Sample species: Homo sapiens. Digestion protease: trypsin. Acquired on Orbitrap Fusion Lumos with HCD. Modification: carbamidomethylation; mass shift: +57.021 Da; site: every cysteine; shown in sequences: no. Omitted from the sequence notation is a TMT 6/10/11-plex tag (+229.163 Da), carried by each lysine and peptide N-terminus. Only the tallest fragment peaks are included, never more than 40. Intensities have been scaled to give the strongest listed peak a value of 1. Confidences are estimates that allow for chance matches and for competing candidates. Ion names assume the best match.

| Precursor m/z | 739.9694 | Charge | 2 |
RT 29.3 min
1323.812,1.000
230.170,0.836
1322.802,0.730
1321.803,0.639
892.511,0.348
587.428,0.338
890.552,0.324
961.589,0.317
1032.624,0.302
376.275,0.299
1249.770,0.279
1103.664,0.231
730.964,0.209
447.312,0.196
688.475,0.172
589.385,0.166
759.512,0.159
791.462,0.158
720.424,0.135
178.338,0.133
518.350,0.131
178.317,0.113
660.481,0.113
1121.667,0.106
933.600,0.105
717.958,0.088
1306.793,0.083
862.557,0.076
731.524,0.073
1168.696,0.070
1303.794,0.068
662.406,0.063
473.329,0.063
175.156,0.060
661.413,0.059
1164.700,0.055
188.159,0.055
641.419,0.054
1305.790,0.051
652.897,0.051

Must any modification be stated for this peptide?
None to report.

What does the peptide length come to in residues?
Residue count: 8.

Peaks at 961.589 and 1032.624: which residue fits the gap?
Taking the difference yields 71.035, in agreement with alanine (A), residue mass 71.037.

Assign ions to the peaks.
{"y1 +K": 376.275, "y2 +A": 447.312, "y3 +A": 518.350, "y4 +A": 589.385, "y5 +M": 720.424, "y6 +A": 791.462, "y7 +T": 892.511, "b1 +K": 587.428, "b2 +T": 688.475, "b3 +A": 759.512, "b4 +M": 890.552, "b5 +A": 961.589, "b6 +A": 1032.624, "b7 +A": 1103.664, "a2": 660.481, "a3": 731.524, "a4": 862.557, "a5": 933.600, "precursor-H2O(2+)": 730.964, "intact tag": 230.170}

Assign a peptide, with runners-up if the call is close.
KTAMAAAK
Confidence: firm, 99%